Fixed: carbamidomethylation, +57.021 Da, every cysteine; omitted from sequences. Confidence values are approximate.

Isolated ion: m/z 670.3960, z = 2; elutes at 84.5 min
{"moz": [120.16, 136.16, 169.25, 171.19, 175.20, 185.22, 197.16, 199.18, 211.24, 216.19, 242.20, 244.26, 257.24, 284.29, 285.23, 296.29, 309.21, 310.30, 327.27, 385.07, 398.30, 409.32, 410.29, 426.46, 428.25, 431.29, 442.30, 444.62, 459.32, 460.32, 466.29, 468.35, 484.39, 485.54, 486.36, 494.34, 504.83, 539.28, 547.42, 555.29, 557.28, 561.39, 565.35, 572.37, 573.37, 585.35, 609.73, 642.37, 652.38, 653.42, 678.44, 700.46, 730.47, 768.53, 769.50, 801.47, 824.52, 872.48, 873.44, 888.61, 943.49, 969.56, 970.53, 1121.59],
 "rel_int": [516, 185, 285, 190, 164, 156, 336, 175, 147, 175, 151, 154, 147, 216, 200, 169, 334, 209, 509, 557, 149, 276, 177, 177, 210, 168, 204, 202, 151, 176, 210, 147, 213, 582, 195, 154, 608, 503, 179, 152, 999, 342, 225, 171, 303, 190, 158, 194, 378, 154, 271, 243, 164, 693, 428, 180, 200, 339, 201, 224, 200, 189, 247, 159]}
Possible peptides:
1) AVILAAAWLGQAR (prob. 90%)
PTMs: none; Theoretical neutral mass: 1338.7772 Da; Mass error: +0.2 ppm; Explained intensity: 16%; Backbone bonds with an ion: 8 of 12; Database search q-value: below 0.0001; Measured neutral mass: 1338.777 Da; Order not shown by the fragments: A1-V2, W8-L9, G10-A12
What each peak is: 539.28 [b6], 872.48 [y8], 284.29 [b3], 873.44 [y8 M+1], 943.49 [y9], 585.35 [y11²⁺], 171.19 [b2], 801.47 [y7], 431.29 [y4], 730.47 [y6], 175.20 [y1], 468.35 [b5]

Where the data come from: Sample source (organism): Salmonella phage SPN3US. Recorded for this sample: material: cells; medium: M9CA medium with glucose. Proteolysis was carried out with trypsin. Instrument used: Orbitrap Fusion Lumos. Fragment m/z values are accurate only to about 0.5.